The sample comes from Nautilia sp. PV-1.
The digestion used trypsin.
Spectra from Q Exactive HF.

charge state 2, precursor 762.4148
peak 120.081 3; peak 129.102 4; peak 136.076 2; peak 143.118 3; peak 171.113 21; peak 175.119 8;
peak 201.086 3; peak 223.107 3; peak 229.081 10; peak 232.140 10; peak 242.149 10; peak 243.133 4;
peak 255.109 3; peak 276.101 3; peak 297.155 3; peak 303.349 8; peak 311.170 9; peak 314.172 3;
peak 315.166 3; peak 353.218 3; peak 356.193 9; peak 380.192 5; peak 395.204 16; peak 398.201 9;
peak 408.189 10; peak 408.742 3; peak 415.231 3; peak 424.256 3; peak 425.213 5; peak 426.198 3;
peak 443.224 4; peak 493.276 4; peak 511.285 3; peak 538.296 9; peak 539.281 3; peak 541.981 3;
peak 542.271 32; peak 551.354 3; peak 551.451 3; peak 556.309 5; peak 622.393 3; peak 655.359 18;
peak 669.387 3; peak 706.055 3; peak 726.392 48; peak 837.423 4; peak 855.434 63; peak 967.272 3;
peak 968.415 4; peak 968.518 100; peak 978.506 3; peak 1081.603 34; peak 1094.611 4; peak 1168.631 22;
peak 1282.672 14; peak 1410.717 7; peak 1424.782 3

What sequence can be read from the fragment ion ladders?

For precursor m/z 762.4148 and charge 2+: neutral mass 1522.815 Da.

From the C-terminus, the y series, with water plus one proton (19.018) as its origin:
y1 175.119: +156.101 = R
y2 232.140: +57.021 = G
y3 395.204: +163.064 = Y
y4 542.271: +147.067 = F
y5 655.359: +113.088 = L/I
y6 726.392: +71.033 = A
y7 855.434: +129.042 = E
y8 968.518: +113.084 = L/I
y9 1081.603: +113.085 = L/I
y10 1168.631: +87.028 = S
y11 1282.672: +114.041 = N
Final y -> MH+: 241.15 = possibly L/I + Q (order not shown)

From a start of one proton (1.007), the b ions read from the N-terminal end:
b2 171.113: +170.106 = possibly A + V, or G + L/I (order not shown)
b3 242.149: +71.036 = A
b4 356.193: +114.044 = N
b5 443.224: +87.031 = S
b6 556.309: +113.085 = L/I
b7 669.387: +113.078 = L/I

Together the steps give [170.106 Da]ANSLLEALFYGR, with each open stretch written as its mass. L stands for leucine or isoleucine, which have the same mass.

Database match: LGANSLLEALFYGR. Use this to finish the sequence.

170.106 = LG (calculated 170.106)
Total: 1522.814 Da calculated, 1522.815 Da from the precursor.

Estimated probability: 99%
Marked peaks:
- 120.081: immonium F
- 136.076: immonium Y
- 143.118: a2
- 171.113: b2
- 175.119: y1
- 201.086: int EA
- 232.140: y2
- 242.149: b3
- 243.133: int LE
- 297.155: int NSL-H2O
- 314.172: int LEA
- 315.166: int NSL
- 356.193: b4
- 395.204: y3
- 415.231: a5
- 425.213: b5-H2O
- 426.198: b5-NH3
- 443.224: b5
- 538.296: b6-H2O
- 539.281: b6-NH3
- 542.271: y4
- 556.309: b6
- 655.359: y5
- 669.387: b7
- 726.392: y6
- 837.423: y7-H2O
- 855.434: y7
- 968.518: y8
- 1081.603: y9
- 1168.631: y10
- 1282.672: y11